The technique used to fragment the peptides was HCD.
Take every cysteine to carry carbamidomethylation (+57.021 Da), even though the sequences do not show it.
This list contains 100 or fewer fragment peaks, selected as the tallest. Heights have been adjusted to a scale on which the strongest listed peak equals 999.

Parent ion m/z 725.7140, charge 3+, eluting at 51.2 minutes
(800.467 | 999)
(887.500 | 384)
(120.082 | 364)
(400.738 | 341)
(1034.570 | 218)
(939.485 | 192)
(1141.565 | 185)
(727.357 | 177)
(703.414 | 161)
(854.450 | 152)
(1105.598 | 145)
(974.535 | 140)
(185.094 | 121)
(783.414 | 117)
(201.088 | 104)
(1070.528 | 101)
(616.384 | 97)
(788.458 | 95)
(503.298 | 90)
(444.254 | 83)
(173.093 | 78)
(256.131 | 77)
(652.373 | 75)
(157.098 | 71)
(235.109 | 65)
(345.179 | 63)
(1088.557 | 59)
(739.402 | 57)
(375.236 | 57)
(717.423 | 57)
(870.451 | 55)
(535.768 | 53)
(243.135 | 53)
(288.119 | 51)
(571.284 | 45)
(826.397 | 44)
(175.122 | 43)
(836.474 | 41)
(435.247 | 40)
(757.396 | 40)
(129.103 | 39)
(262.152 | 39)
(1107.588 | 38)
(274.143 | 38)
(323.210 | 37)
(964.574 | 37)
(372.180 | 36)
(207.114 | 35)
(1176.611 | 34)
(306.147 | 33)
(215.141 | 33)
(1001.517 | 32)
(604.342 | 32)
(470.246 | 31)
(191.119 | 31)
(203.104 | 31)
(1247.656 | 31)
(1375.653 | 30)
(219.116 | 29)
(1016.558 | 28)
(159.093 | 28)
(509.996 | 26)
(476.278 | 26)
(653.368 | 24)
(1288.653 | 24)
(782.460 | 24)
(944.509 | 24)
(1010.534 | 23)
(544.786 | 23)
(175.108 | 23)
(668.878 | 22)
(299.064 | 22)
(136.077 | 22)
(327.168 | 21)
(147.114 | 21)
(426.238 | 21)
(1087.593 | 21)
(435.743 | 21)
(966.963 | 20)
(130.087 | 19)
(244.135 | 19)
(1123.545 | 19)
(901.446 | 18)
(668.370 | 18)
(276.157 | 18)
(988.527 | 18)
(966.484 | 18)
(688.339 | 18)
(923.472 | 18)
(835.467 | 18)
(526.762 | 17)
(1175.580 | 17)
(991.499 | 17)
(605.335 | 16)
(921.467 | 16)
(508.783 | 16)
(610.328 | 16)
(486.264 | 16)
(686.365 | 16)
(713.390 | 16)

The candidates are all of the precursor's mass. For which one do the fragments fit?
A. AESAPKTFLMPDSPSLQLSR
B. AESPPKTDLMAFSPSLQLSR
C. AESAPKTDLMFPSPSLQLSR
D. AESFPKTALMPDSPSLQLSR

B
Ion matches (b and y): 15 for A, 26 for B, 15 for C and 15 for D.

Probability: 99%
Fragment matches: {"immonium F": 120.082, "int(SP-CO)": 157.098, "a2": 173.093, "y1": 175.122, "int(SP)": 185.094, "int(AF-CO)": 191.119, "b2": 201.088, "int(FS-CO)": 207.114, "int(AF)": 219.116, "int(FS)": 235.109, "y2": 262.152, "b3": 288.119, "int(AFS)": 306.147, "int(PPK)": 323.210, "int(KTD-H2O)": 327.168, "int(KTD)": 345.179, "y3": 375.236, "y7++": 400.738, "int(PSLQ)": 426.238, "y8-H2O++": 435.247, "y8-NH3++": 435.743, "y8++": 444.254, "b9++": 470.246, "y4-NH3": 486.264, "y4": 503.298, "y9-H2O++": 508.783, "b10-H2O++": 526.762, "b10++": 535.768, "b11++": 571.284, "b6": 610.328, "y5": 616.384, "int(PPKTDL)": 652.373, "b13++": 688.339, "y6": 703.414, "y7-H2O": 782.460, "y14++": 783.414, "y7": 800.467, "b8": 826.397, "y8": 887.500, "b9-H2O": 921.467, "b9": 939.485, "y17++": 944.509, "y9-H2O": 1016.558, "y9": 1034.570, "b10": 1070.528, "y10-H2O": 1087.593, "y10": 1105.598, "b11-H2O": 1123.545, "b11": 1141.565, "b13": 1375.653}